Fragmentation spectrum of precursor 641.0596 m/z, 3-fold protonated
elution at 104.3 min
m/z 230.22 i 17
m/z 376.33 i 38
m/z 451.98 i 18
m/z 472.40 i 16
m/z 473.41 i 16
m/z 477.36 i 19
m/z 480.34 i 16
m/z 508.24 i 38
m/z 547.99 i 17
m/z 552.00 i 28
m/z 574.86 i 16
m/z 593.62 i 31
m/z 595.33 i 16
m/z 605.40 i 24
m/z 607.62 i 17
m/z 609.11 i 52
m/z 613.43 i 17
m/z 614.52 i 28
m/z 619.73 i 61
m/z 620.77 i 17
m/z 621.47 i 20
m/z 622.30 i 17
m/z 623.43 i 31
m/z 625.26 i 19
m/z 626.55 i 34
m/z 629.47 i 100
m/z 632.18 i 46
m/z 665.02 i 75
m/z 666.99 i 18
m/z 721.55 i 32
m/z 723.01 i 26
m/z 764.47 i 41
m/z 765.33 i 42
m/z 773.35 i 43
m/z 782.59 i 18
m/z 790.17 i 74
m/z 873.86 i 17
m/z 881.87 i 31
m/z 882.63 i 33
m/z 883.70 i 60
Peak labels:
- 376.33: y1 +K(+229.16)
- 552.00: y7(2+)
- 665.02: y9(2+) +PE
- 721.55: y10(2+) +L
- 790.17: y11(2+) +H
- 480.34: b2 +(+229.16)-IH
- 593.62: b3 +L
- 574.86: b8(2+)
- 607.62: y8-18(2+)
- 451.98: y5(2+) or b6-18(2+)
- 773.35: b11(2+) or y4
Call: (+229.16)-IHLPETVEQLRK(+229.16) (near certain)
Modified residues: a TMT 6/10/11-plex tag on the N-terminus and a TMT 6/10/11-plex tag on K12 | Chemical formula: C81[13C]8H151N21[15N]2O23 | Monoisotopic mass: 1920.1562 Da | Error: +0.4 ppm | Protein match: Peripheral plasma membrane protein CASK (CASK, O14936) | Protein's organism: Homo sapiens | Neutral mass: 1920.157 Da | Stretches of unproven order: P4-E5, T6-E8, Q9-R11

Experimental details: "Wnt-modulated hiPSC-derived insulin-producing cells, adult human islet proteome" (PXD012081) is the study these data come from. Sample species: Homo sapiens. Recorded for this sample: run type: fraction series; material: hiPSC-derived pancreatic endocrine cells and adult pancreatic islets (mixed in TMT pool); extract: basic pH reversed-phase peptide fraction. Digest: trypsin. Fragmentation by CID; spectra measured on Orbitrap Fusion. Expect fragment mass errors of up to 0.5 m/z.